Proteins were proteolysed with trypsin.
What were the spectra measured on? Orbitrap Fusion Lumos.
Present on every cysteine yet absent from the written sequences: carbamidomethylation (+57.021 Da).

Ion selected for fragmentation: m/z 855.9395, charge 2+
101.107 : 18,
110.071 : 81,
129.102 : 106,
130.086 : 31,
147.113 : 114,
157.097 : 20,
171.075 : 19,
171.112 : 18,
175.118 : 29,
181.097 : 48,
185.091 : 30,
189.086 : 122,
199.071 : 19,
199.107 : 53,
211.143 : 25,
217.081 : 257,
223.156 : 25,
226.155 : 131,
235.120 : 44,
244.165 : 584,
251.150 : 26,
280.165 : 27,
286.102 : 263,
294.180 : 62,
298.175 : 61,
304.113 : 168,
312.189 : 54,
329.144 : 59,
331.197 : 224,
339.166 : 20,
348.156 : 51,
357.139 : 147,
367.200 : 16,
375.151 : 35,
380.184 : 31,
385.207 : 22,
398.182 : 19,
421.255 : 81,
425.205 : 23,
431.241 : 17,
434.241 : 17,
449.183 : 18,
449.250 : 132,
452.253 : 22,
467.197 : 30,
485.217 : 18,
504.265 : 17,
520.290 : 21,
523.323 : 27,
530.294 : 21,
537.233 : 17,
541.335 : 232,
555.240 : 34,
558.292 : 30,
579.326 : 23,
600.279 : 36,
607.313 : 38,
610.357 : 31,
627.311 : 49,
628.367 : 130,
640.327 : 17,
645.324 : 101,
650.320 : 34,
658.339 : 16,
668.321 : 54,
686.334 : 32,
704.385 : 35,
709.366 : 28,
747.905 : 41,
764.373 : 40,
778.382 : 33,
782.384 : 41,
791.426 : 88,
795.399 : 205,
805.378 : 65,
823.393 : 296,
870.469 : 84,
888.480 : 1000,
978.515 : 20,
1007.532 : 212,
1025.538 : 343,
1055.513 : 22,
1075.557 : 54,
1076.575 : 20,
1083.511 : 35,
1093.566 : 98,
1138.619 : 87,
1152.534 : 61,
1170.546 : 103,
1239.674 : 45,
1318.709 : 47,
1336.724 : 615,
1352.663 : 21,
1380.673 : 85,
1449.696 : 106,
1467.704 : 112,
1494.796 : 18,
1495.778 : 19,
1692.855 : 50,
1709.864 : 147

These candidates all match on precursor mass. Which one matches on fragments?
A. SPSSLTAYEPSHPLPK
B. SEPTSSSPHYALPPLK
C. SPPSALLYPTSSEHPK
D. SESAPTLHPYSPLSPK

Option D. Ion types: b and y; matched: 4 for A, 5 for B, 4 for C and 23 for D.

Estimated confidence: 0.99
Fragment ions:
m/z 101.107: Imm-K
m/z 110.071: Imm-H
m/z 129.102: y1-18
m/z 130.086: y1-17
m/z 147.113: y1
m/z 157.097: int(SP-28)
m/z 171.112: int(PT-28)
m/z 181.097: int(PT-18)
m/z 185.091: int(SP)
m/z 189.086: a2
m/z 199.071: b2-18
m/z 199.107: int(PT)
m/z 211.143: int(PL)
m/z 217.081: b2
m/z 223.156: int(LH-28)
m/z 226.155: y2-18
m/z 235.120: int(HP)
m/z 244.165: y2
m/z 251.150: int(LH)
m/z 280.165: int(SPL-18)
m/z 286.102: b3-18
m/z 294.180: int(PTL-18)
m/z 298.175: int(SPL)
m/z 304.113: b3
m/z 312.189: int(PTL)
m/z 331.197: y3
m/z 348.156: int(PYS)
m/z 357.139: b4-18
m/z 375.151: b4
m/z 385.207: int(SPLS)
m/z 398.182: int(HPY)
m/z 449.250: int(PTLH)
m/z 485.217: int(HPYS)
m/z 504.265: y9-18^2
m/z 523.323: y5-18
m/z 541.335: y5
m/z 555.240: b6-18
m/z 558.292: int(PYSPL)
m/z 610.357: y6-18
m/z 628.367: y6
m/z 645.324: int(PYSPLS)
m/z 658.339: a7
m/z 668.321: b7-18
m/z 686.334: b7
m/z 704.385: y13^2
m/z 709.366: int(PTLHPY)
m/z 747.905: y14^2
m/z 791.426: y7
m/z 795.399: a8
m/z 805.378: b8-18
m/z 823.393: b8
m/z 870.469: y8-18
m/z 888.480: y8
m/z 1007.532: y9-18
m/z 1025.538: y9
m/z 1055.513: a10
m/z 1083.511: b10
m/z 1138.619: y10
m/z 1152.534: b11-18
m/z 1170.546: b11
m/z 1239.674: y11
m/z 1318.709: y12-18
m/z 1336.724: y12
m/z 1380.673: b13
m/z 1449.696: b14-18
m/z 1467.704: b14
m/z 1494.796: y14